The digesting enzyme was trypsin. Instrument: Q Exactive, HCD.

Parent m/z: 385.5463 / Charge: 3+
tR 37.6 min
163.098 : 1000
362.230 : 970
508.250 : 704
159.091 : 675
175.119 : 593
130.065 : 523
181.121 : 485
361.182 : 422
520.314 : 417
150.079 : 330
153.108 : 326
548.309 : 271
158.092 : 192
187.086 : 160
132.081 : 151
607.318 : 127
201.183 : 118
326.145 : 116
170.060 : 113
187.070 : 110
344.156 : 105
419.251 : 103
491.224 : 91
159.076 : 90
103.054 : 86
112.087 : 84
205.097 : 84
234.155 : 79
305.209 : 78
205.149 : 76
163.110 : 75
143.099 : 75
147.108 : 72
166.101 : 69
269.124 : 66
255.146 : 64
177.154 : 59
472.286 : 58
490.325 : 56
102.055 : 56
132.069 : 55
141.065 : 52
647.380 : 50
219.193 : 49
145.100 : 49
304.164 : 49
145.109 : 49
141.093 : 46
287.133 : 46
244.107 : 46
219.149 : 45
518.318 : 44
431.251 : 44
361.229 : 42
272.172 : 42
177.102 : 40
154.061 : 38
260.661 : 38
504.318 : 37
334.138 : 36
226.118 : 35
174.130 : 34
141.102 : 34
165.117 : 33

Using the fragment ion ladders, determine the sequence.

The precursor ion (m/z 385.5463, charge 3+) has a neutral mass of 1153.617 Da.

Here is the y series, read from the C-terminus and starting from water plus a proton (19.018):
y1 175.119: +156.101 = R
y2 304.164: +129.045 = E
y3 361.182: +57.018 = G
y4 508.250: +147.068 = F
y5 607.318: +99.068 = V
MH+ - last y ion: 547.31 = perhaps D + Q, or E + N, or G + W, after taking off the terminal +304.21 (order unknown)

b series (read from the N-terminus; start 1.007, a proton):
b1 362.230: +361.223 = G with the terminal +304.21
b2 548.309: +186.079 = W
b3 647.380: +99.071 = V

We match the spectrum to [iTRAQ8plex]-GWVFGER, calculated mass 1153.619 Da.

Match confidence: 0.99
Peak labels: 175.119 = y1 | 304.164 = y2 | 361.182 = y3 | 508.250 = y4 | 607.318 = y5 | 362.230 = b1 | 548.309 = b2 | 647.380 = b3 | 158.092 = y1-NH3 | 287.133 = y2-NH3 | 344.156 = y3-NH3 | 491.224 = y4-NH3 | 520.314 = a2 | 159.076 = internal GE-CO | 177.102 = internal FG-CO | 187.070 = internal GE | 205.097 = internal FG | 334.138 = internal FGE | 102.055 = immonium E | 112.087 = immonium R-NH3 | 159.091 = immonium W